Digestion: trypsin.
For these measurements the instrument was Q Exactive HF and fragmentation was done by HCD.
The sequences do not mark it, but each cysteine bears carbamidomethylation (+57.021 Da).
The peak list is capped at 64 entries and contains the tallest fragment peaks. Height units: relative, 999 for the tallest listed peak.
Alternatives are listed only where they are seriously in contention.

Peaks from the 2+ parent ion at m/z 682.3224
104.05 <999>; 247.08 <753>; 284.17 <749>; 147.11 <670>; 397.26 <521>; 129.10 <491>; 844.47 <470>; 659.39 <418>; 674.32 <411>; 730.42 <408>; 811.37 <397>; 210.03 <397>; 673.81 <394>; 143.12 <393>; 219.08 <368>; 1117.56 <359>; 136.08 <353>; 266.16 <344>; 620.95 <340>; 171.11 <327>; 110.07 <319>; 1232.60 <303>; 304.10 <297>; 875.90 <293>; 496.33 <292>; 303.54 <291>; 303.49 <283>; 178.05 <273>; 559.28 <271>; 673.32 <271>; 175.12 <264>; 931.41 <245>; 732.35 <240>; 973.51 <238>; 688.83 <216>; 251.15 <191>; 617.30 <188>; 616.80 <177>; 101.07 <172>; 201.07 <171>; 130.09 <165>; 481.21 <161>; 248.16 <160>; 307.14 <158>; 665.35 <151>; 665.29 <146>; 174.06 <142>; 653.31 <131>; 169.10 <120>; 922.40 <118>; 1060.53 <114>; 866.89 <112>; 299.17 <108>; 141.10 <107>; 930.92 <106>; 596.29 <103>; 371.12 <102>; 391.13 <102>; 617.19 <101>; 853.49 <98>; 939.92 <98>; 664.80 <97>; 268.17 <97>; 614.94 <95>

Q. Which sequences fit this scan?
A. MDGSENAYVIHK - very strong, 99%

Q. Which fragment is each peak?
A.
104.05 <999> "immonium M"; 247.08 <753> "b2"; 284.17 <749> "y2"; 147.11 <670> "y1"; 397.26 <521> "y3"; 129.10 <491> "y1-H2O"; 844.47 <470> "y7"; 659.39 <418> "y5"; 674.32 <411> "p-NH3(2+) isotope"; 730.42 <408> "y6"; 811.37 <397> "n/a"; 210.03 <397> "n/a"; 673.81 <394> "p-NH3(2+)"; 143.12 <393> "n/a"; 219.08 <368> "a2"; 1117.56 <359> "y10"; 136.08 <353> "immonium Y"; 266.16 <344> "y2-H2O"; 620.95 <340> "n/a"; 171.11 <327> "n/a"; 110.07 <319> "immonium H"; 1232.60 <303> "y11"; 304.10 <297> "b3"; 875.90 <293> "n/a"; 496.33 <292> "y4"; 303.54 <291> "n/a"; 303.49 <283> "n/a"; 178.05 <273> "n/a"; 559.28 <271> "y10(2+)"; 673.32 <271> "p-H2O(2+)"; 175.12 <264> "n/a"; 931.41 <245> "n/a"; 732.35 <240> "n/a"; 973.51 <238> "y8"; 688.83 <216> "n/a"; 251.15 <191> "int IH"; 617.30 <188> "y11(2+) isotope"; 616.80 <177> "y11(2+)"; 101.07 <172> "n/a"; 201.07 <171> "n/a"; 130.09 <165> "y1-NH3"; 481.21 <161> "n/a"; 248.16 <160> "n/a"; 307.14 <158> "n/a"; 665.35 <151> "n/a"; 665.29 <146> "n/a"; 174.06 <142> "n/a"; 653.31 <131> "n/a"; 169.10 <120> "n/a"; 922.40 <118> "n/a"; 1060.53 <114> "y9"; 866.89 <112> "n/a"; 299.17 <108> "n/a"; 141.10 <107> "n/a"; 930.92 <106> "n/a"; 596.29 <103> "n/a"; 371.12 <102> "n/a"; 391.13 <102> "b4"; 617.19 <101> "b6-NH3"; 853.49 <98> "n/a"; 939.92 <98> "n/a"; 664.80 <97> "n/a"; 268.17 <97> "n/a"; 614.94 <95> "n/a"

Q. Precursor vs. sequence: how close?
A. The computed m/z is 682.3192; the error is therefore +4.7 ppm.

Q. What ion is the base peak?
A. The ion at m/z 104.05 is immonium M, corresponding to the immonium ion of methionine.

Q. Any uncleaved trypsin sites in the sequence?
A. It has none.

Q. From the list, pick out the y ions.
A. y1, y2, y3, y4, y5, y6, y7, y8, y9, y10 and y11.